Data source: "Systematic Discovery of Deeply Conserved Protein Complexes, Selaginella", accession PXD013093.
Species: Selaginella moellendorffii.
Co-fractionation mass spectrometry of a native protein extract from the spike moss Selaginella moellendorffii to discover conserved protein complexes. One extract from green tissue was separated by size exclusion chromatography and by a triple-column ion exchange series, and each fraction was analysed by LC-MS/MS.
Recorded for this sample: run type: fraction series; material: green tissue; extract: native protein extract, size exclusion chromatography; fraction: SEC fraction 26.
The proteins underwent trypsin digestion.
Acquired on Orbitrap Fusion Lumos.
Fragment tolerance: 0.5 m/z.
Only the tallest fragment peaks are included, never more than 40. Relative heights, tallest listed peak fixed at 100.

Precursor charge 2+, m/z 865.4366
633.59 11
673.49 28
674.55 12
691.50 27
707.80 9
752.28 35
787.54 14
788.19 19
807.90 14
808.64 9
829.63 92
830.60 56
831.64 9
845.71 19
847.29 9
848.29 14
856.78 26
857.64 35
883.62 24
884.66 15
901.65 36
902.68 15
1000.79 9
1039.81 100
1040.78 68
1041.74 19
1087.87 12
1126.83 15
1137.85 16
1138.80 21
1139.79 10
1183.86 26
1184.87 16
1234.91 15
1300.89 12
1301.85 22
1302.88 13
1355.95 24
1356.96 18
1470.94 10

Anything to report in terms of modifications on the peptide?
Nope.

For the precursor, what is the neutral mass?
1728.859 Da, found by subtracting 1.00728 from the m/z and multiplying the difference by 2.

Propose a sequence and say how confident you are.
GVAFGDGSPIPVEELDK, very strong, 99%

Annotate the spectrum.
y5 at 633.59; b8-H2O at 673.49; b8-H2O M+1 at 674.55; b8 at 691.50; y14²⁺ at 752.28; y15²⁺ at 787.54; y7 at 829.63; y7 M+1 at 830.60; prec-H2O²⁺ at 856.78; b10-H2O at 883.62; b10-H2O M+1 at 884.66; b10 at 901.65; b10 M+1 at 902.68; y9 at 1039.81; y9 M+1 at 1040.78; y10 at 1126.83; y11 at 1183.86; y11 M+1 at 1184.87; y13 or b14 at 1355.95

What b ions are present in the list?
b8 and b10.

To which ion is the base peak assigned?
m/z 1039.81 corresponds to y9, i.e. the last 9 residues (PIPVEELDK), charge 1+.

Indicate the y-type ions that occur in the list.
y5, y7, y9, y10, y11, y14 and y15.

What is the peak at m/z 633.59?
Peak at m/z 633.59, assigned y5: the last 5 residues (EELDK), charge 1+.